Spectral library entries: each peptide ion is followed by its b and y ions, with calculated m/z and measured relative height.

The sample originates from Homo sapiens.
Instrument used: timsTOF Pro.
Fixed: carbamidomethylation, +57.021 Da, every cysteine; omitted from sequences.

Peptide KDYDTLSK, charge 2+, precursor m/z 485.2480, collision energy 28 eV
347.2289	53.2 y3
448.2766	83.1 y4
563.3035	47.6 y5
623.2672	100.0 b5
726.3668	69.3 y6
736.3512	79.1 b6
823.3832	62.1 b7
841.3938	79.1 y7

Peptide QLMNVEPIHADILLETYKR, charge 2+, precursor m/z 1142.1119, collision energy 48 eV
487.2333	11.9 b4
567.3250	62.9 y4
696.3675	51.7 y5
715.3444	100.0 b6
809.4516	55.0 y6
812.3971	33.1 b7
1035.6198	31.8 y8
1133.5771	82.8 b10
1221.6837	49.7 y10
1358.7427	33.1 y11
1474.7722	30.5 b13

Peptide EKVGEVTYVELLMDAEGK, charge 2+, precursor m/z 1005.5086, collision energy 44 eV
357.2133	46.5 b3
404.2140	100.0 y4
543.2773	49.7 b5
642.3457	51.0 b6
650.2814	41.3 y6
763.3655	60.6 y7
1005.4921	75.5 y9
1005.5251	74.2 b9
1267.6239	54.8 y11
1368.6715	72.9 y12
1596.7826	45.2 y14

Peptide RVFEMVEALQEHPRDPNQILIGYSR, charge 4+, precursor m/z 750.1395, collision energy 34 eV
425.2143	64.9 y3
446.2233	69.0 b7++
482.2358	54.8 y4
532.2878	34.5 b4
538.2839	56.5 b9++
595.3198	44.7 y5
663.3283	49.4 b5
708.4039	97.0 y6
735.3639	54.8 b12++
762.3967	40.5 b6
764.9152	53.0 y13++
821.4880	31.5 y7
833.4446	63.1 y14++
891.4393	46.4 b7
897.9659	62.5 y15++
919.4543	35.1 b15++
961.9952	54.2 y16++
962.4764	16.7 b8
1018.5372	67.3 y17++
1025.0022	38.7 b17++
1054.0558	42.8 y18++
1075.5604	42.8 b9
1089.0315	60.1 b18++
1118.5771	64.3 y19++
1160.6422	45.8 y10
1202.1155	5.4 b20++
1421.2212	100.0 y24++
1469.7206	25.0 b12

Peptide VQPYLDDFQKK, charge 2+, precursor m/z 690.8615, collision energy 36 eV
403.2664	46.1 y3
550.3348	42.1 y4
665.3617	40.5 y5
780.3887	16.3 y6
893.4727	100.0 y7
1056.5360	37.6 y8
1153.5887	34.3 y9

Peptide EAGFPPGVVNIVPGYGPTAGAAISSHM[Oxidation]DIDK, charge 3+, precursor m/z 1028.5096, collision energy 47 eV
405.1768	58.2 b4
502.2296	19.1 b5
566.7688	60.0 y10++
630.7981	100.0 y12++
637.2861	37.3 y5
666.3167	91.8 y13++
755.3723	89.1 b8
765.3669	70.9 y15++
793.8776	79.1 y16++
854.4407	58.2 b9
861.3771	86.4 y7
948.4091	80.0 y8
952.4464	69.1 y19++
968.4836	43.6 b10
1001.9806	99.1 y20++
1061.4932	49.1 y9
1081.5676	81.8 b11
1115.5441	38.2 y22++
1132.5303	67.3 y10
1165.0782	70.0 y23++
1180.6361	66.4 b12
1260.5889	58.2 y12
1291.6495	53.6 y26++
1340.1760	96.4 y27++